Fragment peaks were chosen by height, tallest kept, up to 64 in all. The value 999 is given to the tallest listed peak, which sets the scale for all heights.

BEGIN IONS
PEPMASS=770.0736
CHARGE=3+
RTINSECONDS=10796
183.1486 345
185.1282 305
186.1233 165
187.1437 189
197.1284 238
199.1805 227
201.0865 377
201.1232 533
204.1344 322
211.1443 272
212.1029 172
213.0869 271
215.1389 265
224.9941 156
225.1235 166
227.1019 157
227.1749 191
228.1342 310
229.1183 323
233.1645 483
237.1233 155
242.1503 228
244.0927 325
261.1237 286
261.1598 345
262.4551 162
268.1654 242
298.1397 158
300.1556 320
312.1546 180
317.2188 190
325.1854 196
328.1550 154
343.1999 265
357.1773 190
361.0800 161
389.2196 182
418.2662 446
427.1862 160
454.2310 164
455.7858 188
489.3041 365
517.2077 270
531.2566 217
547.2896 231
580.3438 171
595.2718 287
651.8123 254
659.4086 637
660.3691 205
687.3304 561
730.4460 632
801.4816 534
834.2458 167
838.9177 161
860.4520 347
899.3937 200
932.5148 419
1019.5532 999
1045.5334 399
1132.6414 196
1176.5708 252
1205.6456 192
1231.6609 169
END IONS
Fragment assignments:
  204.1344 y2
  317.2188 y3
  418.2662 y4
  489.3041 y5
  659.4086 y7
  730.4460 y8
  801.4816 y9
  932.5148 y10
  1019.5532 y11
  1132.6414 y12
  261.1598 b2
  389.2196 b3
  547.2896 b5
  660.3691 b6
  860.4520 b8
  1045.5334 b10
  1176.5708 b11
  186.1233 y2-H2O
  201.1232 y4-NH3^2+
  233.1645 a2
  185.1282 internal IA
  187.1437 internal TI-CO
  197.1284 internal TI-H2O
  201.0865 internal AE
  215.1389 internal TI
  242.1503 internal IQ
  325.1854 internal IQT-H2O
  343.1999 internal IQT
Top candidate: FIQTGIAEANMISMAAGLATIGK, probability 0.99
Modified residues: none
Error: +1.0 ppm
Explained intensity: 55%
Order not shown by the fragments: F1-I2, T4-G5, A7-E8, A9-N10, G17-L18, G22-K23

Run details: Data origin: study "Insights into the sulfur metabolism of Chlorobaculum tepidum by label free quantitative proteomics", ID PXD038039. Sample origin: Chlorobaculum tepidum TLS. Recorded for this sample: material: whole cell lysate; time: 40 hours post incubation. Protein cleavage by trypsin. MS2 fragmentation method: HCD.